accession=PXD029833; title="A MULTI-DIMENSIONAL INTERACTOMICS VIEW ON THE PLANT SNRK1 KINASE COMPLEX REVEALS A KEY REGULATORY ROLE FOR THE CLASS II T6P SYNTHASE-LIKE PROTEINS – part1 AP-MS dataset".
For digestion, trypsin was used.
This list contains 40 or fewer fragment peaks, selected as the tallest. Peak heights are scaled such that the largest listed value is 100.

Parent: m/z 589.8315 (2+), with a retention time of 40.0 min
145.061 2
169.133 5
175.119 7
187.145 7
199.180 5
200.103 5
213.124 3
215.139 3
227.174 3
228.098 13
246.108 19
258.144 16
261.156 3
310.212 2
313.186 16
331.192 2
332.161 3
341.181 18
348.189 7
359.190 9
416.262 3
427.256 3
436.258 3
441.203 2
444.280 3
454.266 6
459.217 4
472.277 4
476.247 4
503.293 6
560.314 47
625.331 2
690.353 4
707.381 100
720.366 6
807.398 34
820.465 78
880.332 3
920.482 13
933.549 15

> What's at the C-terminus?
Arginine, written R.

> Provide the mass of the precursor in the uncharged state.
Take the m/z, subtract 1.00728, multiply what remains by 2, and you get 1177.648 Da.

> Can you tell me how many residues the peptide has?
11 residues long.

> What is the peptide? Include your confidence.
1. SGTILFGSQLR | 99%

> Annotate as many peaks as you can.
y1 at 175.119 | y3 at 416.262 | y4 at 503.293 | y5 at 560.314 | y6 at 707.381 | y7 at 820.465 | y8 at 933.549 | b2 at 145.061 | b3 at 246.108 | b4 at 359.190 | b5 at 472.277 | y6-NH3 at 690.353 | b3-H2O at 228.098 | b4-H2O at 341.181 | b5-H2O at 454.266 | a5 at 444.280 | TI-CO internal at 187.145 | IL-CO internal at 199.180 | TI internal at 215.139 | IL internal at 227.174
Probably co-isolated: SGLISMIQSNK, charge 2, m/z 589.32; its peaks: b3 at 258.144 | y2 at 261.156 | y3 at 348.189 | y4 at 476.247 | y6 at 720.366 | y7 at 807.398 | y8 at 920.482